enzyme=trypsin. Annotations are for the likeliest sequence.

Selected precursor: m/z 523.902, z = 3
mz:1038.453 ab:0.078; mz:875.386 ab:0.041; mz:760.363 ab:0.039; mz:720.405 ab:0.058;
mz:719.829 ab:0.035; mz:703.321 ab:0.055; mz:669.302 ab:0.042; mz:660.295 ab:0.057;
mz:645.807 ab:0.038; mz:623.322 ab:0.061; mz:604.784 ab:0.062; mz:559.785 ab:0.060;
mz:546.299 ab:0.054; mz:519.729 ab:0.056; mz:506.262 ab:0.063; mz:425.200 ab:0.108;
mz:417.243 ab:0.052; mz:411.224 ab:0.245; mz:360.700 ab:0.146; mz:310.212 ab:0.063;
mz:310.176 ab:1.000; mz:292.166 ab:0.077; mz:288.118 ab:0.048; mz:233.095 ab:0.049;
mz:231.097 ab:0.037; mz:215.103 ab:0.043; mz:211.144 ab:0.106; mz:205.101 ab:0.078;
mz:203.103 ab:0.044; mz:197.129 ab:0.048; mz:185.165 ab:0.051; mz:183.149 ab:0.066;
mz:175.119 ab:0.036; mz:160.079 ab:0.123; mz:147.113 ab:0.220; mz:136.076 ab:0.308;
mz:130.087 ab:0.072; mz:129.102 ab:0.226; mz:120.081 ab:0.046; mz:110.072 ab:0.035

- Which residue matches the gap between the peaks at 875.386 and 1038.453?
  The spacing of 163.067 matches tyrosine (Y), whose residue mass is 163.063.

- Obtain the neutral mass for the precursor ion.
  Result 1568.684 Da; calc: (m/z − 1.00728) × 3.

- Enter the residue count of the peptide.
  It has 13 residues.

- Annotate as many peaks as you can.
  136.08 imm(Y), 129.10 y1-H2O, 147.11 y1, 205.10 a2, 1038.45 y8, 130.09 y1-NH3, 604.78 y10^2, 660.30 y11-H2O^2, 519.73 y8^2, 233.10 b2, 288.12 int. TEG, 120.08 imm(F), 669.30 y11^2, 875.39 y7, 760.36 y6, 110.07 imm(H), 719.83 y12^2

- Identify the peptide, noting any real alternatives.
  MTEGIYDHAEFEK
Match confidence: 99%

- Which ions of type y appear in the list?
  y1, y6, y7, y8, y10, y11 and y12.

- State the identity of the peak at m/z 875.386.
  The signal at m/z 875.386 is annotated y7: the last 7 residues (DHAEFEK), charge 1+.

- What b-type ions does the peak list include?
  b2.